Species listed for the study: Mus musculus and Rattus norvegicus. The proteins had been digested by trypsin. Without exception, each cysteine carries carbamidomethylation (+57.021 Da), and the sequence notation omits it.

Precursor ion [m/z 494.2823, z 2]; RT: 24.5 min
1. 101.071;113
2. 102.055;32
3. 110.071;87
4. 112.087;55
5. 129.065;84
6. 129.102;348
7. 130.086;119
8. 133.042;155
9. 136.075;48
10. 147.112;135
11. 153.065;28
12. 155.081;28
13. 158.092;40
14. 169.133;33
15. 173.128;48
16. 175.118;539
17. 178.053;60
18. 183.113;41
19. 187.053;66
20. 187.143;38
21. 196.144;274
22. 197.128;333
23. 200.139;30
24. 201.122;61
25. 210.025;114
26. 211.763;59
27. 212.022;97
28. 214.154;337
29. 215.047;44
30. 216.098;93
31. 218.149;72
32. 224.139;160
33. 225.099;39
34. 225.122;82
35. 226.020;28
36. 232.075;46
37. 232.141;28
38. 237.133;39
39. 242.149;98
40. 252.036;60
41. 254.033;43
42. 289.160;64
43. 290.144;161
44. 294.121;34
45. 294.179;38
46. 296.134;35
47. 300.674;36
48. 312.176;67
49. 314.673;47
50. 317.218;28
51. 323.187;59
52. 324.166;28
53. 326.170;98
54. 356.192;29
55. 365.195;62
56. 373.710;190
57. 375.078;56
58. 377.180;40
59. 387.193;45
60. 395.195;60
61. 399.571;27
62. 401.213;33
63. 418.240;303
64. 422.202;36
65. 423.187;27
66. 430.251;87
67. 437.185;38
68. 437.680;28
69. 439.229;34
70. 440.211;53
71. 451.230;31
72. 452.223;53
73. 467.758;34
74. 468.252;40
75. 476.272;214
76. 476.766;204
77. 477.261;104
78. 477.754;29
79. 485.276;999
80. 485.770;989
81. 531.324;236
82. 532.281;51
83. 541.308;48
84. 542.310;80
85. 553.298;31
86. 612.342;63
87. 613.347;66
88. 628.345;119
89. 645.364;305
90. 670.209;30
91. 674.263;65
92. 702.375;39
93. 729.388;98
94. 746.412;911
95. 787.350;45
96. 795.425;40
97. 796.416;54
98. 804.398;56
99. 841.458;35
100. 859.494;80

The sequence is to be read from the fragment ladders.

The precursor, m/z 494.2823 with charge state 2+, has neutral mass 986.550 Da.

y ladder (C-terminus first), start = water + proton (19.018):
y1 175.118: +156.100 = R
y2 290.144: +115.026 = D
y3 418.240: +128.096 = K
y4 531.324: +113.084 = L/I
y5 645.364: +114.040 = N
y6 746.412: +101.048 = T
y7 859.494: +113.082 = L/I
Intact peptide (MH+) less the final y ion: 128.06 = Q

Assigned peptide QLTNLKDR, theoretical mass 986.551 Da. The masses do not tell L from I, so that choice is not read from the ladders.

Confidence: 99%
Ion assignments: y_1 (175.118) | y_2 (290.144) | y_3 (418.240) | y_4 (531.324) | y_5 (645.364) | y_5(2+) (323.187) | y_6 (746.412) | y_6(2+) (373.710) | y_7 (859.494) | y_7(2+) (430.251) | b_2 (242.149) | y_1-17 (158.092) | y_3-17 (401.213) | y_5-17 (628.345) | y_5-17(2+) (314.673) | y_6-17 (729.388) | y_6-17(2+) (365.195) | b_2-18 (224.139) | b_2-17 (225.122) | b_3-17 (326.170) | b_4-18 (439.229) | b_4-17 (440.211) | b_5-17 (553.298) | b_7-18 (795.425) | b_7-17 (796.416) | a_1 (101.071) | a_2 (214.154) | precursor-18(2+) (485.276) | precursor-17(2+) (485.770) | int TN (216.098) | Imm-R-17 (112.087)